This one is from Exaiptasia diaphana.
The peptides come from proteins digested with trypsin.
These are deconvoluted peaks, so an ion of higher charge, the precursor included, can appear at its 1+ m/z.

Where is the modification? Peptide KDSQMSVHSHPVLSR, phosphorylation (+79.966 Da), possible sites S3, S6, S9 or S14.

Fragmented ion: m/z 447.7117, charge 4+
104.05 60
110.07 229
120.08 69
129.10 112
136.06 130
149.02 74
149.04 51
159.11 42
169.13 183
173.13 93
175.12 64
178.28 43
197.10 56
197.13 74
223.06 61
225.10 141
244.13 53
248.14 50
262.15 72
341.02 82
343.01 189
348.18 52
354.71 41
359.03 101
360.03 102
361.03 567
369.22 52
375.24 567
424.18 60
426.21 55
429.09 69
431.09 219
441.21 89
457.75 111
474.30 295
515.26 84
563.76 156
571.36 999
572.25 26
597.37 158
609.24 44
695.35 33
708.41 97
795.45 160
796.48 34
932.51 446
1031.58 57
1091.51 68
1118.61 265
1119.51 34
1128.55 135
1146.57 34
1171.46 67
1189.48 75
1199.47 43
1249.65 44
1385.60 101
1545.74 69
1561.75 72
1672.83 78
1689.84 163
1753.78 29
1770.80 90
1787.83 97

A fit to y10 at 1118.61 and y11 at 1249.65 is obtained with S3 and not with S6. y7 at 795.45, y8 at 932.51 and y10 at 1118.61: consistent with S3, not with S9. The assignment to S3 agrees with y3 at 375.24, y5 at 571.36 and y8 at 932.51, while the assignment to S14 does not. The residue carrying it is S3: KDS(ph)QMSVHSHPVLSR.

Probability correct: 99%
Marked peaks: Imm-M at 104.05, Imm-H at 110.07, internal-PV-CO at 169.13, y1 at 175.12, internal-HS-CO at 197.10, internal-PV at 197.13, internal-HS at 225.10, b2 at 244.13, y2 at 262.15, y6²⁺ at 354.71, y3 at 375.24, b4-H3PO4 at 441.21, y8-H2O²⁺ at 457.75, y4 at 474.30, y5 at 571.36, b5-H3PO4 at 572.25, b10²⁺ at 609.24, y6 at 708.41, y7 at 795.45, y8 at 932.51, y9 at 1031.58, y10 at 1118.61, b10-H3PO4 at 1119.51, b10-H2O at 1199.47, y11 at 1249.65, y14-H3PO4 at 1561.75, precursor at 1787.83